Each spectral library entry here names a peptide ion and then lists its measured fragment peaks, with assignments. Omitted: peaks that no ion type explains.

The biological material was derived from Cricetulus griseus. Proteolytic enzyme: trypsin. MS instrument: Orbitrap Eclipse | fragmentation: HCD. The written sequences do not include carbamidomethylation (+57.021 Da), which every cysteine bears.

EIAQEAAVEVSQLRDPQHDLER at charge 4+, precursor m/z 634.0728
mz:175.119 int:5 (y1)
mz:183.077 int:11 (int EA-18)
mz:200.104 int:29 (int AQ)
mz:201.088 int:4 (int EA)
mz:215.140 int:60 (a2)
mz:225.124 int:7 (b2-18)
mz:229.119 int:6 (int VE)
mz:243.135 int:15 (b2)
mz:258.109 int:8 (int QE)
mz:272.125 int:6 (int EAA)
mz:296.162 int:14 (b3-18)
mz:313.188 int:9 (int IAQ)
mz:329.147 int:16 (int AQE)
mz:335.171 int:5 (y5^2)
mz:371.194 int:5 (int EAAV)
mz:400.184 int:5 (int AQEA)
mz:417.247 int:10 (y3)
mz:424.221 int:7 (b4-18)
mz:447.727 int:37 (y7^2)
mz:531.612 int:5 (y13^3)
mz:532.276 int:7 (y4)
mz:553.264 int:8 (b5-18)
mz:574.626 int:12 (y14^3)
mz:583.291 int:6 (y9^2)
mz:607.649 int:21 (y15^3)
mz:631.328 int:18 (y16^3)
mz:639.833 int:8 (y10^2)
mz:655.007 int:23 (y17^3)
mz:669.334 int:10 (y5)
mz:698.021 int:13 (y18^3)
mz:703.862 int:10 (y11^2)
mz:747.379 int:59 (y12^2)
mz:764.387 int:7 (y20^3)
mz:796.913 int:54 (y13^2)
mz:852.430 int:8 (y14-18^2)
mz:852.927 int:10 (y14-17^2)
mz:861.434 int:100 (y14^2)
mz:894.446 int:22 (y7)
mz:910.969 int:49 (y15^2)
mz:946.488 int:40 (y16^2)
mz:982.006 int:33 (y17^2)
mz:1037.521 int:4 (y18-18^2)
mz:1046.527 int:42 (y18^2)
mz:1102.044 int:6 (y19-17^2)
Conf.: very high, 99%